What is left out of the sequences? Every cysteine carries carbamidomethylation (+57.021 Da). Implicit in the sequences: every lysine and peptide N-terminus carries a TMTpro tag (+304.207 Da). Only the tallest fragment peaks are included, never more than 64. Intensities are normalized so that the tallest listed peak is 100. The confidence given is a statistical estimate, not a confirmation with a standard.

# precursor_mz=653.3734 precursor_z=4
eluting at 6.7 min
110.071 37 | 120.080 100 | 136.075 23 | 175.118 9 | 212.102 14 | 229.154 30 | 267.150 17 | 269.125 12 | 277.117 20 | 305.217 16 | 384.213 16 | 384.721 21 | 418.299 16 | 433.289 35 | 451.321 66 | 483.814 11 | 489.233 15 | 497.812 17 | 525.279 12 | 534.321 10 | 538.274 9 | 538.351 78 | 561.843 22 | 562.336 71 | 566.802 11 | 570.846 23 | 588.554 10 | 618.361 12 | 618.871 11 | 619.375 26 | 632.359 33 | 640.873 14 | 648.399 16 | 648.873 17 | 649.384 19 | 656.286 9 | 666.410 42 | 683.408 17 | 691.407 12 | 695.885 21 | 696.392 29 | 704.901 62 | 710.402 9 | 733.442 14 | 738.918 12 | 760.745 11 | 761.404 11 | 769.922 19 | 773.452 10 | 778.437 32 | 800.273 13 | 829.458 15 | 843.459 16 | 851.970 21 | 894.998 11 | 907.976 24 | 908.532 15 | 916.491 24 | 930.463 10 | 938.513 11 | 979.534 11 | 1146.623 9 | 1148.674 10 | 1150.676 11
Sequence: QKEER[Deamidated]QFFEIQSK - 0.85
Modifications: citrullination on R5 | Molecular formula: C99[13C]21H191N23[15N]6O34 | Mass error: +0.4 ppm | Bonds covered: 11 of 12 | From protein: Optineurin (OPTN, Q96CV9) | Species: Homo sapiens | Neutral mass: 2609.464 Da
Explained peaks:
451.321: y1
538.351: y2
666.410: y3
908.532: y5
433.289: b2++
497.812: b3++
562.336: b4++
640.873: b5++
704.901: b6++
778.437: b7++
851.970: b8++
916.491: b9++
648.399: y3-H2O
649.384: y3-NH3
632.359: b5-NH3++
696.392: b6-NH3++
769.922: b7-NH3++
843.459: b8-NH3++
907.976: b9-NH3++
648.873: precursor-H2O++++
277.117: internal FE
120.080: imm(F)

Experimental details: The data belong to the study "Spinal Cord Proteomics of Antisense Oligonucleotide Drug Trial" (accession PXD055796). The analysed material came from Homo sapiens. The sample: run type: fraction series; material: spinal cord tissue; extract: high-pH reversed-phase peptide fraction; fraction: 87. Digest: trypsin. Instrument: Orbitrap Astral (fragmentation by HCD).